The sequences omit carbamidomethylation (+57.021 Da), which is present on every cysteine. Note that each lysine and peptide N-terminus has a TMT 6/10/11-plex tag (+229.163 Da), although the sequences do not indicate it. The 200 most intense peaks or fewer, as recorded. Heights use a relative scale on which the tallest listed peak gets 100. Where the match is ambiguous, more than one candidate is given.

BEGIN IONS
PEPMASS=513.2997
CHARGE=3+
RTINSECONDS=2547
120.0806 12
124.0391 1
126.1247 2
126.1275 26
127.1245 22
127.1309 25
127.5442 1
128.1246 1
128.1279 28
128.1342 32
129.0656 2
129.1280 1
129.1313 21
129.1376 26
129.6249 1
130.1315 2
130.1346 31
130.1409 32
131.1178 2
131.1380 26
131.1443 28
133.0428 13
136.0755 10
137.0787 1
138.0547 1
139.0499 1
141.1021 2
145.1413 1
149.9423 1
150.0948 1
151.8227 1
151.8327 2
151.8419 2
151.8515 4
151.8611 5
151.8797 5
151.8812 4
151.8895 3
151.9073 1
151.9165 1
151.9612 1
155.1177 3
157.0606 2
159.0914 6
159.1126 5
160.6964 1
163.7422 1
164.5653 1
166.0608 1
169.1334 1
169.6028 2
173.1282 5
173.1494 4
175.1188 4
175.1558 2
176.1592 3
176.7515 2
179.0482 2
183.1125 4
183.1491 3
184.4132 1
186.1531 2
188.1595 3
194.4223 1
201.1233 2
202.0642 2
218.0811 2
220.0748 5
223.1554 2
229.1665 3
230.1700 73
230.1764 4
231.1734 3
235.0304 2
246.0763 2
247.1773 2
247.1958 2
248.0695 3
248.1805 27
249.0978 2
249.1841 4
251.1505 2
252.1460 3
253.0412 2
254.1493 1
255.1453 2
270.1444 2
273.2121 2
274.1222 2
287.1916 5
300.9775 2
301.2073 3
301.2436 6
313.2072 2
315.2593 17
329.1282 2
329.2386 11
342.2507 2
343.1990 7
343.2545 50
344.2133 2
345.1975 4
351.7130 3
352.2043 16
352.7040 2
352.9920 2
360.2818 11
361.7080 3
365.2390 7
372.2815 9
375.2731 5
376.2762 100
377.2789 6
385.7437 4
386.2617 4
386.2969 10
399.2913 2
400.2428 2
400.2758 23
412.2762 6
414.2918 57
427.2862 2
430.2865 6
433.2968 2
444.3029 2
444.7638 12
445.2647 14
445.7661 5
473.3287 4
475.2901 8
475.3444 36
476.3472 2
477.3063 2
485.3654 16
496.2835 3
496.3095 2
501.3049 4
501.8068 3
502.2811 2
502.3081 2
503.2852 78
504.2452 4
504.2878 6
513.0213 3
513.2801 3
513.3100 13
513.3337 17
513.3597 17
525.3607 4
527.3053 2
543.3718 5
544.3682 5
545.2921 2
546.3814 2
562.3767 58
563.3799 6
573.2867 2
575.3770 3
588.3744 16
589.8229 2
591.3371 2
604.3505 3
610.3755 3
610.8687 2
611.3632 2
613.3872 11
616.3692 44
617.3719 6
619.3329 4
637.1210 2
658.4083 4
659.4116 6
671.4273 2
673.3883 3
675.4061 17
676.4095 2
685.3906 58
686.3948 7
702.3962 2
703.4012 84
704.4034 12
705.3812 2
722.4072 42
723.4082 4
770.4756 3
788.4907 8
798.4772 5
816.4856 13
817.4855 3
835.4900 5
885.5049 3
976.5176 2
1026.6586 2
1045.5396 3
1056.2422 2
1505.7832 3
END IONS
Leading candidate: LCLSICSVK
Match probability: 99%
Alternatives: none
Modified residues: only the fixed ones | Elemental formula: C61[13C]8H122N14[15N]2O18S2 | Error: -0.1 ppm | Cleavages seen: 8 of 8 | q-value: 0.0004 | Species: Rattus norvegicus | Neutral mass: 1536.877 Da | Stretches of unproven order: none
Marked peaks:
376.2762,y1
703.4012,b4
503.2852,b2
230.1700,cleaved tag
562.3767,y3
685.3906,b4-H2O
343.2545,b1
616.3692,b3
722.4072,y4
475.3444,y2
128.1342,reporter
130.1409,reporter
130.1346,reporter
131.1443,reporter
128.1279,reporter
131.1380,reporter
129.1376,reporter
126.1275,reporter
127.1309,reporter
127.1245,reporter
129.1313,reporter
315.2593,a1
675.4061,a4
588.3744,a3
816.4856,b5
133.0428,immonium C(cam)
704.4034,b4 M+1
788.4907,a5
475.2901,a2
686.3948,b4-H2O M+1
504.2878,b2 M+1
617.3719,b3 M+1
377.2789,y1 M+1
563.3799,y3 M+1
220.0748,internal-CS-CO
173.1282,internal-LS-CO
544.3682,y3-H2O
798.4772,b5-H2O
835.4900,y5
183.1125,internal-LS-H2O
723.4082,y4 M+1
231.1734,cleaved tag M+1
1045.5396,b7-H2O
817.4855,b5 M+1
248.0695,internal-CS
361.7080,y4 2+
476.3472,y2 M+1
976.5176,b6
676.4095,a4 M+1
705.3812,y4-NH3
130.1315,reporter
201.1233,internal-LS
126.1247,reporter
274.1222,internal-CL
128.1246,reporter
129.1280,reporter

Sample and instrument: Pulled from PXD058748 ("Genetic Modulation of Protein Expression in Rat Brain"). The sample derives from Rattus norvegicus. Protease: trypsin. Run on Orbitrap Fusion, fragmented with HCD.